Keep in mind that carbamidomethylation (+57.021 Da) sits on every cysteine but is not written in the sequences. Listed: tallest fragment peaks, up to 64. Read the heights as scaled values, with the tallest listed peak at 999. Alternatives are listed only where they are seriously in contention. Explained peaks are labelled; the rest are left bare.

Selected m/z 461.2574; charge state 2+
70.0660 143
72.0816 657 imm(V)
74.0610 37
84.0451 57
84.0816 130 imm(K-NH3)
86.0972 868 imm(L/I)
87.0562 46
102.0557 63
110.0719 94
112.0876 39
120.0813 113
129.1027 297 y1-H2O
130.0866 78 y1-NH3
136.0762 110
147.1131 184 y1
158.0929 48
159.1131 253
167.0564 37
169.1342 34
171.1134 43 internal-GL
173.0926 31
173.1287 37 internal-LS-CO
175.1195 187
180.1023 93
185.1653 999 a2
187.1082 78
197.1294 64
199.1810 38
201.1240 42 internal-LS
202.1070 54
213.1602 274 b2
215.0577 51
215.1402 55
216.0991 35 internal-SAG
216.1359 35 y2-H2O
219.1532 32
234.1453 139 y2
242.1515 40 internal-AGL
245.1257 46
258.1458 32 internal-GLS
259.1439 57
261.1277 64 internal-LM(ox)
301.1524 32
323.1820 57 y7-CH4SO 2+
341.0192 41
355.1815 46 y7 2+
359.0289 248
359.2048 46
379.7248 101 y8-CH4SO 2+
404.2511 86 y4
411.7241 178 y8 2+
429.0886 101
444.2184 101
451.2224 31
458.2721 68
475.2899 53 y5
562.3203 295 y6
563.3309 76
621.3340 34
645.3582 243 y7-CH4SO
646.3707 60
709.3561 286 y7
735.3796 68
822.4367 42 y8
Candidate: VLM(ox)SAGLSK (confident)
PTMs: oxidation on M3
Molecular formula: C39H72N10O13S
Theoretical neutral mass: 920.5001 Da
Precursor error: +0.2 ppm
Explained intensity: 66%
Protein match: 50S ribosomal protein L24, chloroplastic (Esi_0091_0005, D7G8N0)
Position in protein: 54-62
Protein's organism: Ectocarpus siliculosus
Stretches of unproven order: G6-L7

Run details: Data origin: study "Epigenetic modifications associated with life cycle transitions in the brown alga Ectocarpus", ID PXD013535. Taxon: Ectocarpus siliculosus. Sample details: strain: Ec32; material: histones from isolated nuclei; extract: acid-extracted histones, SDS-PAGE gel band, protease digest. Protein digestion was performed with trypsin. Instrument used: Q Exactive HF-X. Fragmentation used: HCD.